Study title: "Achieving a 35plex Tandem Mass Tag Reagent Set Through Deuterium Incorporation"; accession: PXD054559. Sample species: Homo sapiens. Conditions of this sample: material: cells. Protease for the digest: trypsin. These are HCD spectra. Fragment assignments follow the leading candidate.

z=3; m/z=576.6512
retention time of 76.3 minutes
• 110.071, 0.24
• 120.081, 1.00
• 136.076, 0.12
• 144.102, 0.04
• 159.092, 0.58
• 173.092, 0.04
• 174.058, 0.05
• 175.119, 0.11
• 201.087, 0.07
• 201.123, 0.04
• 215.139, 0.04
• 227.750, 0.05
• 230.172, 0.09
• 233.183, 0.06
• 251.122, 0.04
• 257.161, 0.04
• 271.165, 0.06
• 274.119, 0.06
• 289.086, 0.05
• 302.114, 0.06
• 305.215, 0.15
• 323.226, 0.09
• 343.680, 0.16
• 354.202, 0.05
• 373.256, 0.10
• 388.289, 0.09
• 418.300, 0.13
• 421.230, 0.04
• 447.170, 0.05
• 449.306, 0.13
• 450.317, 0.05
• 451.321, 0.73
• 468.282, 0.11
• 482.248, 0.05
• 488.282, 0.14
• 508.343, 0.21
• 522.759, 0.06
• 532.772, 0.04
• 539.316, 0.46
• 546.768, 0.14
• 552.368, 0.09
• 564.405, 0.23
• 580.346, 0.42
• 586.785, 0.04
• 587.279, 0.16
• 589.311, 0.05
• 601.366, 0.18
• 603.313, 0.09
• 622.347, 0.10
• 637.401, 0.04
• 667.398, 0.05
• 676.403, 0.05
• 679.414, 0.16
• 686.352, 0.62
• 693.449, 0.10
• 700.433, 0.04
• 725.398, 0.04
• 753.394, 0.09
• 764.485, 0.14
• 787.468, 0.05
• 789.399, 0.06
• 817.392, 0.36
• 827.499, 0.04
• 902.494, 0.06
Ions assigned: 451.32 -> y1 | 564.41 -> y2 | 693.45 -> y3 | 764.49 -> y4 | 468.28 -> b1 | 539.32 -> b2 | 686.35 -> b3 | 817.39 -> b4 | 753.39 -> b4-CH4SO | 789.40 -> a4 | 173.09 -> AE-CO internal | 201.09 -> AE internal | 120.08 -> Imm-F | 136.08 -> Imm-Y | 305.22 -> cleaved tag
Call: [TMTpro]-YAM[Oxidation]MFAELK[TMTpro]
Conf.: 0.99
Molecular formula: C67[13C]14H128N12[15N]4O20S2
Monoisotopic mass: 1726.9283 Da
Precursor error: +2.0 ppm
Bond coverage: 8 of 8
Source protein: E3 ubiquitin-protein ligase HUWE1 (HUWE1, Q7Z6Z7)
Protein's organism: Homo sapiens
Neutral mass: 1726.932 Da